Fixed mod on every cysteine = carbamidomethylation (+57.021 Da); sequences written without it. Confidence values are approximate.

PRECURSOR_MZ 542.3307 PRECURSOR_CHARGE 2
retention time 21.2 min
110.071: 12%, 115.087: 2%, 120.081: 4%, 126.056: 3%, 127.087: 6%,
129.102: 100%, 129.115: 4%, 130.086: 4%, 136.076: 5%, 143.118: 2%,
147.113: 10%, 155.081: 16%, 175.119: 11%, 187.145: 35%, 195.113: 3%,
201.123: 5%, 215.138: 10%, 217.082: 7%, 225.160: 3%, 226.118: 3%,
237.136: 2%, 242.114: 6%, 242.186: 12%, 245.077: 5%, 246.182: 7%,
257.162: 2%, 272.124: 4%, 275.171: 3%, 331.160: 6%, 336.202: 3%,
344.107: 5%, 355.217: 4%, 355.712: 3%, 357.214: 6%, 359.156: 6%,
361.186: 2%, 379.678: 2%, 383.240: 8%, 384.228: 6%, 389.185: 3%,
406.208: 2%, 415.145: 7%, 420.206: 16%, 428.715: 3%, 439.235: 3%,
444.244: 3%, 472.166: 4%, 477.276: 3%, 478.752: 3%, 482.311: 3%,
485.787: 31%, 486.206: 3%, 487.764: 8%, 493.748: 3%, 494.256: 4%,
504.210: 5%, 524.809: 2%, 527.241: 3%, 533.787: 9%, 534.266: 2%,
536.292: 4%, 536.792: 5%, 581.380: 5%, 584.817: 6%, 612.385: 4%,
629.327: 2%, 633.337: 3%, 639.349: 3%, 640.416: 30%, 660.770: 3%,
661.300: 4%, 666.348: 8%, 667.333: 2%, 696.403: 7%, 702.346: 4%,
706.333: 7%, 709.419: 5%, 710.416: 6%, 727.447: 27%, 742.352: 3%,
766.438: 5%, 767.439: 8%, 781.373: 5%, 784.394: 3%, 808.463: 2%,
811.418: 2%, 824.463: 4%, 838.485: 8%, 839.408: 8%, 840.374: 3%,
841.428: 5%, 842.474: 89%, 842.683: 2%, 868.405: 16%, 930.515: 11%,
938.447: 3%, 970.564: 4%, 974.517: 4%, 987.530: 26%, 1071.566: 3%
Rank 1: LKDSPALIAR
ID confidence: 0.99
Also possible: none found
Mods: none; Molecular formula: C48H86N14O14; From protein: Pentatricopeptide repeat-containing protein 2, mitochondrial (Ptcd2, Q8R3K3); Order not fixed by the main ion series: P5-A9
Peak assignments:
| m/z | ion |
|---|---|
| 129.12 | Imm-R |
| 175.12 | y1 |
| 225.16 | b2-NH3 |
| 242.19 | b2 |
| 331.16 | int KDS |
| 355.71 | y7-NH3²⁺ |
| 357.21 | b3 |
| 444.24 | b4 |
| 477.28 | y9-NH3²⁺ |
| 485.79 | y9²⁺ |
| 640.42 | y6 |
| 710.42 | y7-NH3 |
| 727.45 | y7 |
| 824.46 | y8-H2O |
| 842.47 | y8 |
| 970.56 | y9 |

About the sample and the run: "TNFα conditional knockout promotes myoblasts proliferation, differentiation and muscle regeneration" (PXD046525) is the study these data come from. Taxon: Mus musculus. Recorded for this sample: material: primary myoblasts; genotype: floxed control (Tnf flox); time: 2 days differentiation; extract: nuclear protein fraction. The peptides come from proteins digested with trypsin. Acquisition details: instrument Orbitrap Exploris 480, fragmentation HCD.